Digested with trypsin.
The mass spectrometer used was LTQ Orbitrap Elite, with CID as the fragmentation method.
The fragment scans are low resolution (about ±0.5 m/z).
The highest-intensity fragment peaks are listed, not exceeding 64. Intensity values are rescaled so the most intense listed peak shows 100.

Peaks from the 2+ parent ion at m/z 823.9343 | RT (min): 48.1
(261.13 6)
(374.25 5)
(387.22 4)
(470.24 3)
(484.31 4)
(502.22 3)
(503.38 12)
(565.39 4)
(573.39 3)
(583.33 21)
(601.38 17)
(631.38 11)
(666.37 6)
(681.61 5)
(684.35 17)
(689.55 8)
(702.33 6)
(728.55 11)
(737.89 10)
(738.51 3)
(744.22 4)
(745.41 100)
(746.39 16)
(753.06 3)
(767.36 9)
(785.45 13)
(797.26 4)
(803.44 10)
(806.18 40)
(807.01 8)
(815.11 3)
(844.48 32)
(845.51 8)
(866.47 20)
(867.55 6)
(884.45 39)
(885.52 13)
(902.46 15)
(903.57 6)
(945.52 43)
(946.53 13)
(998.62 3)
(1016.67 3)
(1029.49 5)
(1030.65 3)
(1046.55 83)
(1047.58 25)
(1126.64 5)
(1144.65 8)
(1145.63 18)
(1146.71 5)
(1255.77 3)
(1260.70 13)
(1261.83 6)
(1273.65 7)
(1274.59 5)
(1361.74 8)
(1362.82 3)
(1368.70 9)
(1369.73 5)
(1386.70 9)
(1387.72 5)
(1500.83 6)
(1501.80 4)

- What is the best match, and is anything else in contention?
  * ATLTDVTTVNQEINK (very strong, 99%)

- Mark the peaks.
  745.41 is y6; 1046.55 is y9; 945.52 is y8; 884.45 is b9-18; 844.48 is y7; 1047.58 is y9 13C; 583.33 is b6-18; 1145.63 is y10; 601.38 is b6; 684.35 is b7-18; 746.39 is y6 13C; 902.46 is b9; 785.45 is b8-18; 885.52 is b9-18 13C; 946.53 is y8 13C; 1260.70 is y11; 503.38 is y4; 631.38 is y5; 803.44 is b8; 737.89 is y13^2; 1386.70 is b13; 1368.70 is b13-18; 1361.74 is y12; 1144.65 is b11; 845.51 is y7 13C; 1273.65 is b12; 1500.83 is b14; 903.57 is b9 13C; 261.13 is y2; 702.33 is b7; 1261.83 is y11 13C; 1387.72 is b13 13C; 1029.49 is y9-17; 1274.59 is b12 13C; 1126.64 is b11-18; 374.25 is y3; 681.61 is y12^2; 1146.71 is y10 13C; 484.31 is b5-18; 1501.80 is b14 13C; 387.22 is b4; 502.22 is b5; 815.11 is precursor-18^2; 1255.77 is b12-18; 998.62 is b10-18; 1016.67 is b10; 1362.82 is y12 13C; 1030.65 is y9-17 13C

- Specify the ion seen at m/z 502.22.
  The peak at m/z 502.22 is b5: the first 5 residues (ATLTD), charge 1+.